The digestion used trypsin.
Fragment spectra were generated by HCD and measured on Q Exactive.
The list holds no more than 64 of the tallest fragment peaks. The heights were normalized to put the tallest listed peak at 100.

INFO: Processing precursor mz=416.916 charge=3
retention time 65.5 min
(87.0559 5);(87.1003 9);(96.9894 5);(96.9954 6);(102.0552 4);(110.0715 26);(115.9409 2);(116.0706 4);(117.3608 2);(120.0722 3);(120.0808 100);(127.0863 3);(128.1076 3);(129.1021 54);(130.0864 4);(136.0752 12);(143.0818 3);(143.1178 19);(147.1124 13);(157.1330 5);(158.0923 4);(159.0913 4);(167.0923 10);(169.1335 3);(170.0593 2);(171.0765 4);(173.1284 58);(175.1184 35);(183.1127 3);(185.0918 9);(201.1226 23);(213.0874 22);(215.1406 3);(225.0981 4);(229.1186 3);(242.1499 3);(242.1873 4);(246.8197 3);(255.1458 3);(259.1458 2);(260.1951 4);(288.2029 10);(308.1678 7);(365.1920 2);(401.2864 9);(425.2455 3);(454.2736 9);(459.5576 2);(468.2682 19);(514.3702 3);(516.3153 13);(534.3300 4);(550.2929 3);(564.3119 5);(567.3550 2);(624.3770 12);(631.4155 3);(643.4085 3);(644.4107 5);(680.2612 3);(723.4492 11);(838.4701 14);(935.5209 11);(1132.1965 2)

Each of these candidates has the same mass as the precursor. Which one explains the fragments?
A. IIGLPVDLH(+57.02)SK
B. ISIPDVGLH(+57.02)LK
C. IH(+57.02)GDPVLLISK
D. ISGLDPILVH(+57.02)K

B, that is, ISIPDVGLH(+57.02)LK. Match counts for b and y ions: 1 for A, 10 for B, 3 for C and 2 for D.

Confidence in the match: 0.90
Peaks accounted for: 110.07: H immonium, 129.10: y1-H2O, 130.09: y1-NH3, 147.11: y1, 173.13: a2, 183.11: b2-H2O, 201.12: b2, 260.20: y2, 365.19: GLH(+57.02) internal, 454.27: y3, 468.27: y8^2, 567.36: y4, 624.38: y5, 723.45: y6, 838.47: y7, 935.52: y8